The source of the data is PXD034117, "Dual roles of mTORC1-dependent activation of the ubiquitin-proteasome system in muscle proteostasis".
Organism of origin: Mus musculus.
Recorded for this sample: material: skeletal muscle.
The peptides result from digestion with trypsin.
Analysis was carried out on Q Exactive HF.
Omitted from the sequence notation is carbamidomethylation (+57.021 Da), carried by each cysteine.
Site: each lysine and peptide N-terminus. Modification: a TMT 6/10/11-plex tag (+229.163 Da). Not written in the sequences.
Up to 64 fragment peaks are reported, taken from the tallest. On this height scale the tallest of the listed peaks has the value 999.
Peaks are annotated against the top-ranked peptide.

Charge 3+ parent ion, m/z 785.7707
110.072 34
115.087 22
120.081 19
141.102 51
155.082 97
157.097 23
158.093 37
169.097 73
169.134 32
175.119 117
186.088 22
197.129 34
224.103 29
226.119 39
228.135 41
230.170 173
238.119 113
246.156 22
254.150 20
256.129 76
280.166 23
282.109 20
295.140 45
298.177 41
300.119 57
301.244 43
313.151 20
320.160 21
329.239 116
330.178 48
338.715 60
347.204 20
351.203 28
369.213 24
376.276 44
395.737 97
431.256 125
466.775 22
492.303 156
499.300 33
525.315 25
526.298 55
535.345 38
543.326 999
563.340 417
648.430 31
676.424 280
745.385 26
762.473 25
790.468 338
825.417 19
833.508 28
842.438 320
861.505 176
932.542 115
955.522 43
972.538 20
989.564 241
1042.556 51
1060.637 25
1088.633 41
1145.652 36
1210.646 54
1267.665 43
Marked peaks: y1 +R 175.119 | y2 +A 246.156 | y3 +T 347.204 | y5 +PV 543.326 | y7 +SD 745.385 | y8 +P 842.438 | y9 +L 955.522 | y10 +S 1042.556 | y12 +PA 1210.646 | y13 +G 1267.665 | b1 +V 329.239 | b2 +Y 492.303 | b3 +A 563.340 | b4 +I 676.424 | b5 +N 790.468 | b6 +A 861.505 | b7 +A 932.542 | b8 +G 989.564 | b9 +V 1088.633 | b10 +G 1145.652 | y1-NH3 158.093 | y3-NH3 330.178 | y5-H2O 525.315 | y5-NH3 526.298 | y8-NH3 825.417 | b8-NH3 972.538 | a1 301.244 | a3 535.345 | a4 648.430 | a5 762.473 | a6 833.508 | a9 1060.637 | internal-PA-CO 141.102 | internal-GP 155.082 | internal-GV 157.097 | internal-PA 169.097 | internal-PV-CO 169.134 | internal-NA 186.088 | internal-PV 197.129 | internal-GPA 226.119 | internal-IN 228.135 | internal-PAS-H2O 238.119 | internal-VGP 254.150 | internal-PAS 256.129 | internal-SLP-H2O 280.166 | internal-PSD-H2O 282.109 | internal-SLP 298.177 | internal-PSD 300.119 | internal-GPAS 313.151 | internal-PASL 369.213 | cleaved tag 230.170
Matches:
  VYAINAAGVGPASLPSDPVTAR [99%]
Calculated monoisotopic mass: 2354.2797 Da; Mass error: +4.5 ppm; Matched intensity: 90%; Taxon: Mus musculus; Residues whose order the peaks leave open: P11-A12, S16-D17, P18-V19